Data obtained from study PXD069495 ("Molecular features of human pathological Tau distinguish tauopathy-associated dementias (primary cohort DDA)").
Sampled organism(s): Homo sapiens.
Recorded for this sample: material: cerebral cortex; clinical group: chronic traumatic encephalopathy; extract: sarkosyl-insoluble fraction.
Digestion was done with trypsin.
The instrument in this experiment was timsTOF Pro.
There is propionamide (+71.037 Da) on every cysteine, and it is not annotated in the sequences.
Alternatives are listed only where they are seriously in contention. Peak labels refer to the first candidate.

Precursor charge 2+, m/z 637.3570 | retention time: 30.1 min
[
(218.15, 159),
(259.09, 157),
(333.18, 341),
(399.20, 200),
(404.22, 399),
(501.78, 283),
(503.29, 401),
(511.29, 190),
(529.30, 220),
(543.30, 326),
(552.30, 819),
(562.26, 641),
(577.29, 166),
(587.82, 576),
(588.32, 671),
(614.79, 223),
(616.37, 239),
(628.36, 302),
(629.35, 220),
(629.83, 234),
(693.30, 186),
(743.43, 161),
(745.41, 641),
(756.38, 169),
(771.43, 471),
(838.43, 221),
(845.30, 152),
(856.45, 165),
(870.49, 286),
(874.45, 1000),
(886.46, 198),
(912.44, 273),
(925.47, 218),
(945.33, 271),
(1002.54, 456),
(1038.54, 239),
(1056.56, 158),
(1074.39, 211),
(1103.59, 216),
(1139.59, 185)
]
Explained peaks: y2 (218.15), int. EE (259.09), y3 (333.18), y4 (404.22), y9(2+) (501.78), y5 (503.29), b5-18 (511.29), b5 (529.30), y10-18(2+) (543.30), y10(2+) (552.30), y11(2+) (587.82), y11(2+) 13C (588.32), y6 (616.37), precursor-18(2+) (628.36), a7 (743.43), y7 (745.41), b7 (771.43), y8-18 (856.45), b8 (870.49), y8 (874.45), y9 (1002.54), b10-18 (1038.54), b10 (1056.56), y10 (1103.59)
Candidates:
- VATKEELVADAK - very strong, 99%
PTMs: none
Formula: C55H96N14O20
Calculated mass: 1272.6925 Da
Precursor mass error: +5.4 ppm
Backbone bonds with an ion: 10 of 11
Protein's organism: Homo sapiens
Termini: one end was not made by the enzyme
Residues whose order the peaks leave open: A11-K12